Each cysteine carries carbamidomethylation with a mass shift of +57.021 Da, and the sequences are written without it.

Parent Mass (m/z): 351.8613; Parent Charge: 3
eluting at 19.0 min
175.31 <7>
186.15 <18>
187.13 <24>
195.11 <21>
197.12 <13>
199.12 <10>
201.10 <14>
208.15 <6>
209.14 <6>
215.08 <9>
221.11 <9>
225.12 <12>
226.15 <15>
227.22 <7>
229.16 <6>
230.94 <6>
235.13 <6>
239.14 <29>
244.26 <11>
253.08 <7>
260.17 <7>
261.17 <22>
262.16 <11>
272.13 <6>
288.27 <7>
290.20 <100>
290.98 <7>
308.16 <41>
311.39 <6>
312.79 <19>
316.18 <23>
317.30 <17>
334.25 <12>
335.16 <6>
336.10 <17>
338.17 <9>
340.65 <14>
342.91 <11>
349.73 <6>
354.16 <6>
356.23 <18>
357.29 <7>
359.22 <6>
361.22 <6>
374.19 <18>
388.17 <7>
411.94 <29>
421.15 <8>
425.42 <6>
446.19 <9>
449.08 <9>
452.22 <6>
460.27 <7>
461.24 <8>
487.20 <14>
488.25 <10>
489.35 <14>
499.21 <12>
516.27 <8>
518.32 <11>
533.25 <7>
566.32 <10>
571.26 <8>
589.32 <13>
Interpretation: NVESHLLNK, 0.99
Mods: none; Molecular formula: C45H76N14O15; Theoretical neutral mass: 1052.5615 Da; Mass error: +0.6 ppm; Protein match: Anaphase-promoting complex subunit 1 (Anapc1, P53995); Position in protein: 718-726; Taxon: Mus musculus; Order not shown by the fragments: N1-S4, N8-K9
Fragment annotation: y8-H2O+++ or y8-NH3+++ at 308.16, y2 at 261.17, y5++ at 312.79, y3 at 374.19, a2 at 186.15, y6++ or y3-H2O at 356.23, y4 at 487.20, b6++ at 340.65, y4++ at 244.26

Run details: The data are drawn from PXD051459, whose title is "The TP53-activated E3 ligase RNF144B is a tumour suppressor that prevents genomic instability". The sample originates from Mus musculus. The study asks which proteins the TP53 target E3 ubiquitin ligase RNF144B controls during suppression of transformation. Oncogene-expressing (E1A and HRas G12V) mouse embryonic fibroblasts carrying a control shRNA against Renilla luciferase or an shRNA against Rnf144b were compared by label-free steady-state proteomics in three biological replicates each. Recorded for this sample: material: oncogene-expressing (E1A, HRas G12V) mouse embryonic fibroblasts; genotype: Rnf144b knockdown (shRNA); medium: DMEM with 10% FBS. Proteolysis: trypsin. Spectra from Orbitrap Eclipse, fragmentation method HCD. Fragment tolerance: 0.5 m/z.